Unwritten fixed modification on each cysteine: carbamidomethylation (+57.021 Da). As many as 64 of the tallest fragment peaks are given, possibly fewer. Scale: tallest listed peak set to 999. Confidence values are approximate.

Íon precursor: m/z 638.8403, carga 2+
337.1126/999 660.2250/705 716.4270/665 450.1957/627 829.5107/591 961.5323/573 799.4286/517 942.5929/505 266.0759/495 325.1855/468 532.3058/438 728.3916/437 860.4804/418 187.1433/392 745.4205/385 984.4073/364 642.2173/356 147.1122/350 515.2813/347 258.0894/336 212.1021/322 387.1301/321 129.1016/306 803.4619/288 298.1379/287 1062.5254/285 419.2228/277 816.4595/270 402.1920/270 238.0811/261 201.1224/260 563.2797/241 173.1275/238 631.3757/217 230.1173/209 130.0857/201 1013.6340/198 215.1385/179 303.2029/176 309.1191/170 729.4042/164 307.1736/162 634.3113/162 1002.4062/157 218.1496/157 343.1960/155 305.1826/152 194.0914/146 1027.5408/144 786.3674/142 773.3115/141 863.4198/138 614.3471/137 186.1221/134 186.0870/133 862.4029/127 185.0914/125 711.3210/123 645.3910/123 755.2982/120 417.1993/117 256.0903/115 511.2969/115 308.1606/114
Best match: DSITGPIVEFAK
P(correct): 90%
Other possibilities: none in contention
Modified residues: none | Formula: C58H93N13O19 | Mass error: -3.9 ppm | Share of listed intensity explained: 16% | Backbone bonds with an ion: 5 of 11 | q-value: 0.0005 | Neutral mass: 1275.666 Da
Labelled peaks: 129.1016 is y1-H2O; 130.0857 is y1-NH3; 147.1122 is y1; 201.1224 is y2-NH3; 218.1496 is y2; 298.1379 is b3-H2O; 417.1993 is b4; 803.4619 is y7; 860.4804 is y8; 961.5323 is y9

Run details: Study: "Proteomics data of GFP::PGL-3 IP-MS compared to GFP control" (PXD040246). The biological material was derived from Caenorhabditis elegans. Sample conditions: material: embryos; treatment: heat stress (26 °C); extract: GFP-Trap immunoprecipitation. Digestion was done with trypsin. The mass spectrometer used was Orbitrap Exploris 480, with HCD as the fragmentation method.